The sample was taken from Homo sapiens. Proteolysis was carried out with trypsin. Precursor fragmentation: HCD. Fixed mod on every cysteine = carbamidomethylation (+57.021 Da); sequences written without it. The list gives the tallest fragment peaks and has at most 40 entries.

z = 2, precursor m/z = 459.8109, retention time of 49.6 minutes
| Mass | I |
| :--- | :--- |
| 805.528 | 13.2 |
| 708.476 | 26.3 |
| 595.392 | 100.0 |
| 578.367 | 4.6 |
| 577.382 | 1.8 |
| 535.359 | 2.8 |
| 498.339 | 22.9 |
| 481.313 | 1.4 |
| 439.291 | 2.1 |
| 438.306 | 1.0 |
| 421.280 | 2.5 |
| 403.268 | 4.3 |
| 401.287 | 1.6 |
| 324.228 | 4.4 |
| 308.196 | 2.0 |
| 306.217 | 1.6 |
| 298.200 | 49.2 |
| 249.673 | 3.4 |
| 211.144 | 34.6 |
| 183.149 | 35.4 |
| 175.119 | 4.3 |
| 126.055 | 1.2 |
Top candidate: LPLPPLLR
ID confidence: 99%
Lower-ranked matches: n/a
Monoisotopic mass: 917.6062 Da
Error: +1.1 ppm
Matched intensity: 97%
Cleavages seen: 6 of 7
Organism: Homo sapiens
Precursor neutral mass: 917.607 Da
Order not shown by the fragments: none
Labelled peaks:
* 175.119 = y1 +R
* 401.287 = y3 +LL
* 498.339 = y4 +P
* 249.673 = y4^2+
* 595.392 = y5 +P
* 298.200 = y5^2+
* 708.476 = y6 +L
* 805.528 = y7 +P
* 403.268 = y7^2+
* 211.144 = b2 +LP
* 324.228 = b3 +L
* 421.280 = b4 +P
* 481.313 = y4-17
* 578.367 = y5-17
* 306.217 = b3-18
* 183.149 = a2
* 308.196 = internal-PLP